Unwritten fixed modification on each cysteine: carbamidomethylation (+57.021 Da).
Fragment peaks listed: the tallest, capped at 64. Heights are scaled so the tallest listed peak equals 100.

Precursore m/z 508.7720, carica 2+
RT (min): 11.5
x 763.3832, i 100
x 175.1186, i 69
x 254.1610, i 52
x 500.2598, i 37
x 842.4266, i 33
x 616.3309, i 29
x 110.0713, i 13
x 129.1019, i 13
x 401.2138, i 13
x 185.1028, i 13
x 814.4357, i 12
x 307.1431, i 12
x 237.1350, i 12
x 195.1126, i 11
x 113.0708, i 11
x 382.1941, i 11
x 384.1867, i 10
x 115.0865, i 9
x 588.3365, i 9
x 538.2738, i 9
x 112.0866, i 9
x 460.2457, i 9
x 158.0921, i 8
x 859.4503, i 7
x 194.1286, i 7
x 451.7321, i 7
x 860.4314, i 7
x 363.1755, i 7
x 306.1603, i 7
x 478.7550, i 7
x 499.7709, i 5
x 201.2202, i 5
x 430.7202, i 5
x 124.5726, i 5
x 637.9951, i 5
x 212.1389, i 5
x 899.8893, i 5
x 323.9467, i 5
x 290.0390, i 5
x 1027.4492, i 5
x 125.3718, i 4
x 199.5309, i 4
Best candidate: PRPQHPER, 98%
Formula: C43H69N17O12; Calculated monoisotopic mass: 1015.5312 Da; Mass error: -1.7 ppm; Precursor neutral mass: 1015.529 Da; Residues the ladder does not order: P3-Q4, P6-E7
Fragment annotation: 175.1186 is y1, 401.2138 is y3, 538.2738 is y4, 763.3832 is y6, 382.1941 is y6++, 460.2457 is y7++, 254.1610 is b2, 616.3309 is b5, 842.4266 is b7, 158.0921 is y1-NH3, 384.1867 is y3-NH3, 451.7321 is y7-NH3++, 237.1350 is b2-NH3, 588.3365 is a5, 814.4357 is a7, 499.7709 is p-H2O++, 500.2598 is p-NH3++, 363.1755 is int PQH, 110.0713 is imm(H), 112.0866 is imm(R-NH3)

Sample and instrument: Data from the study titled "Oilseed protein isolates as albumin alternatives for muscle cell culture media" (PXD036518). Sample conditions: organism: Glycine max; material: soybean protein isolate; extract: alkaline extraction, acid precipitation, soluble at pH 7.2, ultrafiltration 3 kDa. Cleaved with trypsin. Instrument and fragmentation method: Orbitrap Exploris 480, HCD.